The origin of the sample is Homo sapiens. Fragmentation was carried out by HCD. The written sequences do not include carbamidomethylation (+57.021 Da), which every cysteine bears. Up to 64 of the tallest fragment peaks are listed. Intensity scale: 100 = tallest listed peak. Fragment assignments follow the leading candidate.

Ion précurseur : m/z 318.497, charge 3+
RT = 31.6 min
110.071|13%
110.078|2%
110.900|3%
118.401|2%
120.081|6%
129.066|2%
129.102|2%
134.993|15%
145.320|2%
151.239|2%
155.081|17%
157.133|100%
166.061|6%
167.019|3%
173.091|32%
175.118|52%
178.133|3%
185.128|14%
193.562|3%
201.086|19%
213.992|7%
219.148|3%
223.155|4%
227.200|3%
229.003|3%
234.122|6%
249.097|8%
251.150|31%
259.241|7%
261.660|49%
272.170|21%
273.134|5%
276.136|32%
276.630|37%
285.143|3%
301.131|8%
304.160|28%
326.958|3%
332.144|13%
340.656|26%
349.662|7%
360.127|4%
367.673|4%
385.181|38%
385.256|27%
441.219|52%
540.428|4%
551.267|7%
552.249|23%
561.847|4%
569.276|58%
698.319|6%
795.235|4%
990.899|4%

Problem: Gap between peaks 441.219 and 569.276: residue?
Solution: The separation is 128.057, consistent with glutamine (Q) at residue mass 128.059.

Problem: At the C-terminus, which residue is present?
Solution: Arginine, i.e. R.

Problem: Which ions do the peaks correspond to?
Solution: 157.133 = a2; 569.276 = y4; 441.219 = y3; 175.118 = y1; 385.181 = y6²⁺; 276.630 = y4-NH3²⁺; 276.136 = y4-H2O²⁺; 173.091 = internal AE-CO; 304.160 = y2; 340.656 = y5-H2O²⁺; 552.249 = y4-NH3; 201.086 = internal AE; 185.128 = b2; 110.071 = imm H; 551.267 = y4-H2O; 349.662 = y5²⁺; 698.319 = y5; 285.143 = y4²⁺

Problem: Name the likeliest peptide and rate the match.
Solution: AIAEQHER (0.99)

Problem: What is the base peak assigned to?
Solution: The ion at m/z 157.133 is a2, corresponding to the first 2 residues (AI), charge 1+, minus CO.

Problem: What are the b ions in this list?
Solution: b2.

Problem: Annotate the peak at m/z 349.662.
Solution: m/z 349.662 is y5²⁺: the last 5 residues (EQHER), charge 2+.

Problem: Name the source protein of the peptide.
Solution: Docking protein 5 (DOK5, Q9P104), residues 229 to 236 (not unique: other genes encoding it, 1).